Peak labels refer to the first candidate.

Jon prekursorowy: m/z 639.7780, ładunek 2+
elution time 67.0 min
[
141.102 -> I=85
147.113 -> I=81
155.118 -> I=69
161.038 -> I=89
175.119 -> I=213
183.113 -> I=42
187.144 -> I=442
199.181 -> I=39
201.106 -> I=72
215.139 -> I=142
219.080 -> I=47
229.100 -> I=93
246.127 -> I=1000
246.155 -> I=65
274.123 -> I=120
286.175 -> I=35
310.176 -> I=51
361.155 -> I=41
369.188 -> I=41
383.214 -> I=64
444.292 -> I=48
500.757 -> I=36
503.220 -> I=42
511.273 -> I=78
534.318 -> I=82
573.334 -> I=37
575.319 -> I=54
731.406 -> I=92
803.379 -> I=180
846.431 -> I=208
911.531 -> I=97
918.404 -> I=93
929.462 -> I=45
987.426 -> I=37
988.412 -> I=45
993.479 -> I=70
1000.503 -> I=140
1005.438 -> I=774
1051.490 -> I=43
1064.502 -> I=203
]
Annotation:
- y1, 175.12
- y2, 246.16
- y3, 383.21
- y4, 511.27
- y6, 803.38
- y7, 918.40
- y8, 1005.44
- y8^2, 503.22
- b2, 274.12
- b3, 361.16
- y8-H2O, 987.43
- y8-NH3, 988.41
- a2, 246.13
Top hit: C[Carbamidomethyl]ISDYEQHAR
Chance of being right: 99%
Elemental formula: C52H79N17O19S
Precursor mass error: -3.5 ppm
Cleavages seen: 7 of 9
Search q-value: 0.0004
Species: Rattus norvegicus
Observed mass: 1277.541 Da
Stretches of unproven order: C1-I2, Y5-E6

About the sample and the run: Sample species: Rattus norvegicus. Digestion was done with trypsin. These are HCD spectra acquired on Q Exactive.